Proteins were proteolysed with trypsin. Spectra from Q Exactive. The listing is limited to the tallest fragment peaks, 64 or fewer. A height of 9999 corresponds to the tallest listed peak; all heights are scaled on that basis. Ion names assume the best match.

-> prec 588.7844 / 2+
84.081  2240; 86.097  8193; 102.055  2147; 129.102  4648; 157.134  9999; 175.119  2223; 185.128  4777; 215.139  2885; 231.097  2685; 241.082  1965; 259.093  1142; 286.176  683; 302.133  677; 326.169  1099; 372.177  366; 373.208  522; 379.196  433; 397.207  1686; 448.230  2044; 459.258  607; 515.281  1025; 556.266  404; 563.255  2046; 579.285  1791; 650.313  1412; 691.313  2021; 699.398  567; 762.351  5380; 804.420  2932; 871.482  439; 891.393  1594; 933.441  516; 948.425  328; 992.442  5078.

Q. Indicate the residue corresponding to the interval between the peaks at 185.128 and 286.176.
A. The gap is 101.048, which matches threonine (T), residue mass 101.048.

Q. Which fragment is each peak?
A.
86.097	immonium L/I
102.055	immonium E
157.134	a(2)
175.119	y(1)
185.128	b(2)
215.139	int(IT)
231.097	int(TE)
286.176	b(3)
302.133	int(TEA)
397.207	b(4)-H2O
448.230	y(3)
563.255	y(4)
691.313	y(5)
762.351	y(6)
891.393	y(7)
992.442	y(8)

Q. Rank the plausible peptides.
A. AITEAQDSWR
Confidence: confident
Other contenders: none close